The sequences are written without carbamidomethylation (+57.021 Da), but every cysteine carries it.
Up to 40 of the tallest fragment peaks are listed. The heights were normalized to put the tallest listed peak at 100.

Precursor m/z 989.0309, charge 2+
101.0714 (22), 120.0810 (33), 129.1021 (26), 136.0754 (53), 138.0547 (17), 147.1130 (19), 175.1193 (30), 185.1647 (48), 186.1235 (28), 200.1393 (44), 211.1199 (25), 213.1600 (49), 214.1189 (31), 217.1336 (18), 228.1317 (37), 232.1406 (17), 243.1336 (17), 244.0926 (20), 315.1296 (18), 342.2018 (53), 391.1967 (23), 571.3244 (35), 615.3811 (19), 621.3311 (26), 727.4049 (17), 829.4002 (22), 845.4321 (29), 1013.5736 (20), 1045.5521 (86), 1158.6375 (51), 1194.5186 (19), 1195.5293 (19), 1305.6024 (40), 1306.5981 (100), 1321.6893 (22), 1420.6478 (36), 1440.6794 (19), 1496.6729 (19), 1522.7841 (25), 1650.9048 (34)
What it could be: {"VIELSNYISLDDLQQVK": "confident, 99%"}
Chemical formula: C88H145N21O30
Theoretical neutral mass: 1976.0466 Da
Error: +0.3 ppm
Share of listed intensity explained: 41%
Bond coverage: 9 of 16
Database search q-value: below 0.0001
From protein: Glycerophosphocholine cholinephosphodiesterase ENPP6 (Enpp6, Q8BGN3)
Position in protein: 252-268
Protein's organism: Mus musculus
Observed mass: 1976.047 Da
Explained peaks: 147.1130 y(1), 615.3811 y(5), 845.4321 y(7), 1045.5521 y(9), 1158.6375 y(10), 1321.6893 y(11), 1522.7841 y(13), 213.1600 b(2), 342.2018 b(3), 129.1021 y(1)-18, 185.1647 a(2), 391.1967 internal-NYI, 101.0714 imm Q, 136.0754 imm Y

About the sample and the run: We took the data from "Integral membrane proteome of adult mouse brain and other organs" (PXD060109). The sample was prepared from Mus musculus. The sample: genotype: wild type; material: kidney; extract: integral membrane fraction (carbonate-extracted); time: adult. Enzyme: trypsin.